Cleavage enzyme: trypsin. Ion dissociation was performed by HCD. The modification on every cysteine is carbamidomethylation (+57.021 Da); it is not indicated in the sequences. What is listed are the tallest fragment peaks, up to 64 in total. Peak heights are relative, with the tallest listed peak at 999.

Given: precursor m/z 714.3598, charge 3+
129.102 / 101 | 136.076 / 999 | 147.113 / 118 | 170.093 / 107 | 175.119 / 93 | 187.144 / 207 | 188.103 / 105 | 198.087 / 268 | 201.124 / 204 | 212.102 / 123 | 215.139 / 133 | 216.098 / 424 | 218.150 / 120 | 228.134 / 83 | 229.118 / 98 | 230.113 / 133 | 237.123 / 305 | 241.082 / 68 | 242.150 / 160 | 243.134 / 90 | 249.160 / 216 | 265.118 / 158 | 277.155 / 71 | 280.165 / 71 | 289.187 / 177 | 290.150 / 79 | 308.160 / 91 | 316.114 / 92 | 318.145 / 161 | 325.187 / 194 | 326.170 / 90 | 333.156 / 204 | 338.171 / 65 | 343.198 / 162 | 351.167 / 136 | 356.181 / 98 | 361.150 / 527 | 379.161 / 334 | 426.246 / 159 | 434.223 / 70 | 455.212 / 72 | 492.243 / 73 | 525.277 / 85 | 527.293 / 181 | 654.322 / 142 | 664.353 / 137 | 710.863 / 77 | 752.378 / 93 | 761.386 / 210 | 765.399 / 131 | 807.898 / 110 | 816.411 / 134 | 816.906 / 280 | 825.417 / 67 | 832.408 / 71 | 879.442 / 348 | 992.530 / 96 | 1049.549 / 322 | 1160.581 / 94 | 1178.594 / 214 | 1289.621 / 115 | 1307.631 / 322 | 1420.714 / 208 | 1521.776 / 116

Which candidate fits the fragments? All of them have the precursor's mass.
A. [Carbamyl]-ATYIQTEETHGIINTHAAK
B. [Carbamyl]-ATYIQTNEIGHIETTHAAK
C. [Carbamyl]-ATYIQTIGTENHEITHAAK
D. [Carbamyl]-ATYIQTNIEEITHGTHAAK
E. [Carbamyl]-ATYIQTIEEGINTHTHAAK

Choice E, [Carbamyl]-ATYIQTIEEGINTHTHAAK. Matches among the b and y ions: 14 for A, 14 for B, 16 for C, 14 for D and 23 for E.

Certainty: 0.99
Ion assignments: y1-H2O 129.102, imm Y 136.076, y1 147.113, int. TI-CO 187.144, a2 188.103, b2-H2O 198.087, y2-NH3 201.124, int. QT-H2O 212.102, int. TI 215.139, b2 216.098, y2 218.150, int. IN 228.134, int. QT 230.113, int. TY-CO 237.123, int. IQ 242.150, int. IE 243.134, int. YI-CO 249.160, int. TY 265.118, int. YI 277.155, y3 289.187, int. EEG 316.114, int. IQT-H2O 325.187, int. IQT 343.198, a3 351.167, b3-H2O 361.150, b3 379.161, y4 426.246, b4 492.243, y10(2+) 525.277, y5 527.293, y12(2+) 654.322, y6 664.353, y13(2+) 710.863, y14-H2O(2+) 752.378, y14(2+) 761.386, y7 765.399, b14(2+) 807.898, y15-NH3(2+) 816.906, y15(2+) 825.417, y8 879.442, y9 992.530, y10 1049.549, y11-H2O 1160.581, y11 1178.594, y12-H2O 1289.621, y12 1307.631, y13 1420.714, y14 1521.776